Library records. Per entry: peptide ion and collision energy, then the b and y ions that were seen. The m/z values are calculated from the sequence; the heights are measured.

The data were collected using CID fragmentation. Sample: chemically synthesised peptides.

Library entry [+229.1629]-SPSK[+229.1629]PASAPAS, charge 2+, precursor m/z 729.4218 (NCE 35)
<274.14, 9> y3
<317.20, 17> b1
<345.18, 3> y4
<414.26, 2> b2
<478.30, 2> b5++
<501.29, 4> b3
<513.82, 22> b6++
<522.80, 1> y9++
<557.34, 45> b7++
<571.32, 13> y10++
<592.86, 100> b8++
<600.30, 33> y7
<641.38, 14> b9++
<676.90, 60> b10++
<858.54, 20> b4
<955.60, 1> b5
<957.56, 3> y8
<1026.63, 5> b6
<1044.59, 1> y9
<1113.67, 6> b7
<1141.64, 27> y10
<1184.70, 20> b8

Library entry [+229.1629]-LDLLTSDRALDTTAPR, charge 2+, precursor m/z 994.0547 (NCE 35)
<343.25, 6> b1
<444.26, 3> y4
<458.28, 24> b2
<500.78, 17> y9++
<545.30, 94> y5
<558.29, 2> y10++
<571.37, 11> b3
<572.33, 6> b8++
<601.81, 2> y11++
<660.33, 5> y6
<684.45, 12> b4
<708.88, 1> y13++
<721.91, 12> b11++
<765.42, 79> y14++
<772.43, 5> b12++
<773.42, 3> y7
<785.50, 10> b5
<822.93, 10> y15++
<844.45, 12> y8
<858.47, 18> b14++
<872.53, 5> b6
<907.00, 6> b15++
<987.56, 1> b7
<1000.55, 2> y9
<1115.58, 2> y10
<1143.66, 5> b8
<1202.61, 1> y11
<1214.69, 1> b9
<1327.78, 4> b10
<1416.74, 2> y13
<1442.81, 100> b11
<1529.83, 5> y14
<1543.85, 2> b12
<1644.90, 4> b13
<1715.94, 4> b14
<1812.99, 5> b15

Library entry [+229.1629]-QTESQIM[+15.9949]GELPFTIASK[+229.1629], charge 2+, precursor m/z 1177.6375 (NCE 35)
<376.28, 6> y1
<463.31, 12> y2
<534.34, 25> y3
<588.32, 19> b3
<647.43, 12> y4
<675.35, 6> b4
<748.48, 12> y5
<803.41, 38> b5
<916.49, 38> b6
<992.60, 100> y7
<1063.53, 12> b7
<1105.68, 38> y8
<1234.72, 6> y9
<1249.59, 25> b9
<1291.75, 31> y10
<1362.68, 44> b10
<1438.78, 12> y11
<1551.87, 6> y12

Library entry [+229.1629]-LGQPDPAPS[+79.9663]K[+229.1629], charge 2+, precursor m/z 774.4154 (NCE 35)
<343.25, 4> b1
<376.28, 12> y1
<400.28, 2> b2
<528.33, 17> b3
<543.27, 5> y2
<603.29, 4> y9++
<640.33, 13> y3
<711.36, 34> y4
<740.41, 100> b5
<808.42, 44> y5
<908.50, 20> b7
<923.44, 7> y6
<1020.50, 5> y7
<1172.56, 2> b9
<1205.58, 3> y9

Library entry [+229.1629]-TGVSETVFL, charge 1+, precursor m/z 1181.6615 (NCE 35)
<388.24, 4> b2
<479.29, 1> y4
<487.31, 10> b3
<574.34, 10> b4
<703.38, 32> b5
<794.43, 1> y7
<804.43, 67> b6
<851.45, 1> y8
<903.50, 88> b7
<1050.57, 100> b8

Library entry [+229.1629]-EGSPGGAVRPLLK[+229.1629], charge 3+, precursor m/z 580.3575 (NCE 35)
<188.64, 1> y1++
<301.73, 2> y3++
<350.25, 8> y4++
<359.21, 11> b1
<376.28, 20> y1
<416.23, 3> b2
<428.30, 3> y5++
<477.84, 2> y6++
<489.36, 13> y2
<503.27, 15> b3
<513.36, 2> y7++
<520.79, 100> b9++
<541.87, 3> y8++
<569.31, 4> b10++
<570.38, 10> y9++
<602.44, 4> y3
<625.86, 4> b11++
<657.34, 4> b5
<662.42, 1> y11++
<682.40, 20> b12++
<690.93, 22> y12++
<699.50, 76> y4
<714.36, 8> b6
<785.40, 20> b7
<884.47, 8> b8

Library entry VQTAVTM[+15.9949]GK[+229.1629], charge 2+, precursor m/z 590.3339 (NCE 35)
<228.13, 24> b2
<329.18, 18> b3
<341.19, 6> y4++
<376.28, 39> y1
<390.73, 6> y5++
<400.22, 15> b4
<426.25, 3> y6++
<433.30, 82> y2
<476.77, 21> y7++
<499.29, 42> b5
<580.33, 42> y3
<600.34, 6> b6
<681.38, 100> y4
<747.37, 33> b7
<780.45, 30> y5
<804.39, 6> b8
<851.49, 12> y6
<952.53, 18> y7

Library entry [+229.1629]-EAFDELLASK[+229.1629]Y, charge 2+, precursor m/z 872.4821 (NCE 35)
<359.21, 12> b1
<430.25, 13> b2
<462.29, 5> y6++
<526.81, 2> y7++
<539.34, 29> y2
<577.32, 66> b3
<626.37, 28> y3
<692.35, 76> b4
<693.38, 19> y10++
<697.41, 45> y4
<781.95, 100> b10++
<810.49, 35> y5
<821.39, 34> b5
<923.58, 18> y6
<934.47, 32> b6
<1047.56, 27> b7
<1052.62, 58> y7
<1118.59, 19> b8
<1167.65, 18> y8
<1205.63, 7> b9
<1314.71, 14> y9
<1385.75, 18> y10

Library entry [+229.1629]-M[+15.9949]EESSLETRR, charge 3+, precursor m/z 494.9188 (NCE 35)
<216.64, 50> y3++
<424.73, 100> y7++
<635.29, 25> b3
<654.82, 50> b9++

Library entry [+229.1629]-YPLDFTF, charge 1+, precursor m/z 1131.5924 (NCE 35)
<393.23, 15> b1
<490.29, 2> b2
<529.23, 1> y4
<603.37, 6> b3
<718.40, 100> b4
<739.37, 25> y6
<865.47, 24> b5
<966.51, 24> b6

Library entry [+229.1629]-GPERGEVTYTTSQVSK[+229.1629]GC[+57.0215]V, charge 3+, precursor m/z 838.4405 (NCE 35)
<287.19, 2> b1
<335.14, 2> y3
<428.23, 10> b6++
<439.75, 1> y6++
<477.76, 3> b7++
<503.78, 1> y7++
<513.29, 7> b3
<528.29, 8> b8++
<547.30, 1> y8++
<609.82, 12> b9++
<660.34, 13> b10++
<669.39, 2> b4
<692.40, 22> y4
<710.87, 25> b11++
<729.88, 1> y11++
<754.38, 28> b12++
<779.43, 100> y5
<780.40, 33> y12++
<818.41, 27> b13++
<855.45, 5> b6
<867.95, 38> b14++
<878.50, 42> y6
<911.46, 20> b15++
<954.52, 5> b7
<1001.02, 12> y16++
<1006.56, 16> y7
<1055.57, 5> b8
<1090.09, 12> b16++
<1093.59, 23> y8
<1114.06, 7> y18++
<1118.60, 9> b17++
<1194.64, 14> y9
<1218.63, 6> b9
<1295.68, 7> y10
<1319.68, 5> b10
<1420.73, 4> b11
<1458.75, 2> y11
<1507.76, 3> b12
<1559.79, 1> y12
<1635.82, 3> b13
<1658.86, 1> y13
<1734.89, 2> b14

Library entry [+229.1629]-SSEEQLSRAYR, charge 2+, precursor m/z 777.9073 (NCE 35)
<317.20, 14> b1
<338.18, 7> y2
<404.23, 14> b2
<409.22, 29> y3
<511.77, 14> y8++
<533.28, 79> b3
<565.32, 14> y4
<573.80, 29> b8++
<576.29, 7> y9++
<609.32, 29> b9++
<619.81, 14> y10++
<652.35, 14> y5
<662.32, 100> b4
<690.85, 100> b10++
<765.44, 7> y6
<790.38, 36> b5
<893.50, 50> y7
<903.46, 36> b6
<990.49, 14> b7
<1022.54, 43> y8
<1146.60, 21> b8
<1380.70, 71> b10

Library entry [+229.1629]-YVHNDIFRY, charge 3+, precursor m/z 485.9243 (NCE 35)
<182.08, 2> y1
<315.18, 76> b3++
<338.18, 5> y2
<372.21, 61> b4++
<393.23, 18> b1
<414.21, 5> y6++
<429.72, 100> b5++
<485.25, 2> y3
<492.30, 77> b2
<532.27, 4> y8++
<559.80, 2> b7++
<598.33, 54> y4
<629.36, 41> b3
<637.85, 4> b8++
<713.36, 55> y5
<827.40, 59> y6